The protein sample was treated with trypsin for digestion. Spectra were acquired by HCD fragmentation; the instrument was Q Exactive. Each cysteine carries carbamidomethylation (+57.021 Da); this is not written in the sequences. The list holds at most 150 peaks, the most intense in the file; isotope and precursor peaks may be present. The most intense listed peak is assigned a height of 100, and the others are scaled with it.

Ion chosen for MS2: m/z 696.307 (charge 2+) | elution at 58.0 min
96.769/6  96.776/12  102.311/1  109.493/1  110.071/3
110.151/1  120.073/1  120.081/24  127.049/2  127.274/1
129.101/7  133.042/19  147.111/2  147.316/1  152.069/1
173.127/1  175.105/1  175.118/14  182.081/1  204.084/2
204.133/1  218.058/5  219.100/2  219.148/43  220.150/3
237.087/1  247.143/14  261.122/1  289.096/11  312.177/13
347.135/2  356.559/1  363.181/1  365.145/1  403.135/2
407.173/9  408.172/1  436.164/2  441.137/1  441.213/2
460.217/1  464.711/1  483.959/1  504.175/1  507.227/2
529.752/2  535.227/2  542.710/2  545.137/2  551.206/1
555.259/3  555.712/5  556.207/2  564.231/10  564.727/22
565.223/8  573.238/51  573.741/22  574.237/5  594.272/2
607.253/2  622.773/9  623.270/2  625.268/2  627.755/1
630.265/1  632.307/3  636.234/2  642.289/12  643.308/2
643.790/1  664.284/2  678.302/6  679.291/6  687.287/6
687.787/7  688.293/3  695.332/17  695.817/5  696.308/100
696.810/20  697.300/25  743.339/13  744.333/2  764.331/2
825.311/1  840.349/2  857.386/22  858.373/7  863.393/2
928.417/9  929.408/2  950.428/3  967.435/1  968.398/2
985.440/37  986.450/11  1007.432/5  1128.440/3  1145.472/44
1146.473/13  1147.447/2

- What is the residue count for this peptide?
  Residues: 12.

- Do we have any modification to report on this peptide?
  No, none.

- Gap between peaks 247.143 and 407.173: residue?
  A difference of 160.030 is observed; it matches cysteine (C) with carbamidomethylation, residue mass 160.031.

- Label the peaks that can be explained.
  immonium H	110.071
immonium F	120.081
immonium C(cam)	133.042
y1	175.118
int CG	218.058
a2	219.148
a2 isotope	220.150
b2	247.143
int CGA	289.096
y2	312.177
int CGAN	403.135
b3	407.173
y3	441.213
y8^2	464.711
b5	535.227
y4	555.259
y10-H2O^2	564.231
y10-NH3^2	564.727
y10^2	573.238
y10^2 isotope	573.741
y11^2	622.773
y11^2 isotope	623.270
y5-NH3	625.268
y5	642.289
prec-NH3^2	687.787
prec-NH3^2 isotope	688.293
prec^2	696.308
prec^2 isotope	696.810
y6	743.339
y7-NH3	840.349
y7	857.386
y8	928.417
y9-H2O	967.435
y9	985.440
y9 isotope	986.450
y10-NH3	1128.440
y10	1145.472
y10 isotope	1146.473

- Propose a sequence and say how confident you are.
  - FVCGANTSNEHR | firm, 99%

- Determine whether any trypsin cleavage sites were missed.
  Zero.